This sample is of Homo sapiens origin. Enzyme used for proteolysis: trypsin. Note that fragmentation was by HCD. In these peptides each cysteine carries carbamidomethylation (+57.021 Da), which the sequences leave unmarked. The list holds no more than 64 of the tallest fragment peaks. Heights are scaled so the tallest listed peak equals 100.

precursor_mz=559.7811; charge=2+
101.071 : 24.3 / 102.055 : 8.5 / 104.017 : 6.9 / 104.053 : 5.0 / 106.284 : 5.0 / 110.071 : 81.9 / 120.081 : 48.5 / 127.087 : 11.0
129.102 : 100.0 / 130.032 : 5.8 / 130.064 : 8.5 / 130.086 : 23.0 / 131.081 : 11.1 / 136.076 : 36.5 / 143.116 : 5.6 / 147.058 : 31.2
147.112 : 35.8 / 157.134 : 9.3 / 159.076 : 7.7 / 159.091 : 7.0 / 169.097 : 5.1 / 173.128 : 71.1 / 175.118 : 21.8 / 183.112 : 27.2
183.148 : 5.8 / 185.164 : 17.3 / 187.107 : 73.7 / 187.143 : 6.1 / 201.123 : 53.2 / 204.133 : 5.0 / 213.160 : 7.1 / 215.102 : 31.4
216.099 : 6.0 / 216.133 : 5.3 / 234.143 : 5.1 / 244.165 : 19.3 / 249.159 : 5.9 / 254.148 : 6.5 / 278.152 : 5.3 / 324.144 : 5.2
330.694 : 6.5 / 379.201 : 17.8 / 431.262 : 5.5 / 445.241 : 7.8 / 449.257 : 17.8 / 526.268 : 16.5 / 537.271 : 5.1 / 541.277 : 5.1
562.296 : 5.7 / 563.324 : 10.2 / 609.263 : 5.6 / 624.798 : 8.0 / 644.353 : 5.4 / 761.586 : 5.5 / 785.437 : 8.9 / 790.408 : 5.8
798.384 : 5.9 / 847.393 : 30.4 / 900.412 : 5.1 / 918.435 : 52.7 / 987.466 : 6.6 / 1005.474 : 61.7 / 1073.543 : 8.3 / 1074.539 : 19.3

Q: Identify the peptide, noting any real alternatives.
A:
1. ISAGTYFTMK	99%

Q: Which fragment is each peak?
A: {"y1": 147.112, "y2": 278.152, "y3": 379.201, "y4": 526.268, "y7": 847.393, "y8": 918.435, "y9": 1005.474, "b2": 201.123, "y1-H2O": 129.102, "y1-NH3": 130.086, "y9-H2O": 987.466, "b2-H2O": 183.112, "b3-H2O": 254.148, "a2": 173.128, "a3": 244.165, "internal SA-CO": 131.081, "internal SA": 159.076, "internal SAG": 216.099, "immonium M": 104.053, "immonium F": 120.081, "immonium Y": 136.076}

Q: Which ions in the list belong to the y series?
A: y1, y2, y3, y4, y7, y8 and y9.

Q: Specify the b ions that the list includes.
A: b2.